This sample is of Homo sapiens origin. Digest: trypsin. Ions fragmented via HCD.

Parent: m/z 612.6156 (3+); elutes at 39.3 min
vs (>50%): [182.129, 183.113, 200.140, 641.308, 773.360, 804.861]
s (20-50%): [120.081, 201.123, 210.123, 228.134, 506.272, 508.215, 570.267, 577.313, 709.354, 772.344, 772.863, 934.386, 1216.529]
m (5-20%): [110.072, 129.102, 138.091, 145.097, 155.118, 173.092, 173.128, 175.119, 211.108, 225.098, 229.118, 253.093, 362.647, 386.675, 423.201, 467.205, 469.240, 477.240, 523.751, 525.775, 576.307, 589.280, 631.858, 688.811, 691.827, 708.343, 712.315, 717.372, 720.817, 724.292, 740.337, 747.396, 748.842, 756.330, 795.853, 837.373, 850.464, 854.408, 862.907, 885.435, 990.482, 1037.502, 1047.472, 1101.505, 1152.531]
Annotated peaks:
175.12 y1
423.20 y3
570.27 y4
641.31 y5
772.34 y6
386.68 y6 2+
885.44 y7
1101.51 y9
1216.53 y10
720.82 y12 2+
756.33 y13 2+
804.86 y14 2+
228.13 b2
506.27 y4-CH4SO
577.31 y5-CH4SO
1037.50 y9-CH4SO
1152.53 y10-CH4SO
688.81 y12-CH4SO 2+
772.86 y14-CH4SO 2+
795.85 y14-H2O 2+
210.12 b2-H2O
211.11 b2-NH3
934.39 b9-NH3
467.21 b9-H2O 2+
1047.47 b10-NH3
523.75 b10-H2O 2+
200.14 a2
225.10 int(SH)
253.09 int(HD)
508.22 int(PASHD)
110.07 imm(H)
120.08 imm(F)
773.36 y14-CH4SO 2+ isotope
Sequence: QVPASHDSELMAFM[+15.9949]TR
Reliability: 90%
Other candidates: none in contention
Mods: oxidation on M14
Theoretical neutral mass: 1834.8342 Da
Error: -5.0 ppm
Intensity explained: 67%
Bonds covered: 11 of 15